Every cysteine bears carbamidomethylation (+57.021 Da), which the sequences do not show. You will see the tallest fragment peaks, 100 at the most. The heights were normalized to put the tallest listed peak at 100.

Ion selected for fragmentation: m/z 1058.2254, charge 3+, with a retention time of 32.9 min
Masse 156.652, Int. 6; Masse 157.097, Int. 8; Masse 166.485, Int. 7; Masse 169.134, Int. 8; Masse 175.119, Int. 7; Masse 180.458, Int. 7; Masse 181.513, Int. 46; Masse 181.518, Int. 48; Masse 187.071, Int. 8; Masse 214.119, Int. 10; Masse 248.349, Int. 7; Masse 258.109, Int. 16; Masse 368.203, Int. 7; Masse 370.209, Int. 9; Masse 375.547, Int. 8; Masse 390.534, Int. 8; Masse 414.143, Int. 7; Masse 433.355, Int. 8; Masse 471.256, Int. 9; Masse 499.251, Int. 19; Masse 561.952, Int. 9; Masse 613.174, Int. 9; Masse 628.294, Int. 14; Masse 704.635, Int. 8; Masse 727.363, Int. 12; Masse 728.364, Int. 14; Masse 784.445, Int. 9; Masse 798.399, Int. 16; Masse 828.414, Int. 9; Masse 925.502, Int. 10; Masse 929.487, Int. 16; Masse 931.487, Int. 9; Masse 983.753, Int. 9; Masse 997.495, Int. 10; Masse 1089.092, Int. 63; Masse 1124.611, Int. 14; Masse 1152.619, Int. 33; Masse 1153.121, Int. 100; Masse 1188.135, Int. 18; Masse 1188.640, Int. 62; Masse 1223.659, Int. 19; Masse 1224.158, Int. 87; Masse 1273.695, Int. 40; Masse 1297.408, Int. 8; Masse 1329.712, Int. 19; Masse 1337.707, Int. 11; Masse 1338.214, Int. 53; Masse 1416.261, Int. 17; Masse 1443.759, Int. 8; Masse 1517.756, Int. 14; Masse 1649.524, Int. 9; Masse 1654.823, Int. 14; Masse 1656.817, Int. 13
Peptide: AAAEGVEVAAGAPVLLVHCATQKPLCLEAAR
Chance of being right: 90%
Molecular formula: C137H230N40O42S2
Calculated monoisotopic mass: 3171.6533 Da
Share of listed intensity explained: 24%
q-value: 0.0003
Species: Chlamydomonas reinhardtii
Assigned peaks:
m/z 175.119: y1
m/z 929.487: y8
m/z 1517.756: y13
m/z 1654.823: y14
m/z 1152.619: y21++
m/z 1188.135: y22++
m/z 1223.659: y23++
m/z 1337.707: y25++
m/z 214.119: b3
m/z 499.251: b6
m/z 628.294: b7
m/z 727.363: b8
m/z 798.399: b9
m/z 997.495: b12
m/z 471.256: a6
m/z 258.109: int(AEG)

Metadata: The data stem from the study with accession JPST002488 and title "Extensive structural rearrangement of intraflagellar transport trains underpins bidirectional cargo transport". The sample was taken from Chlamydomonas reinhardtii. Peptides were generated by digestion with trypsin. Analysis was carried out on Orbitrap Eclipse.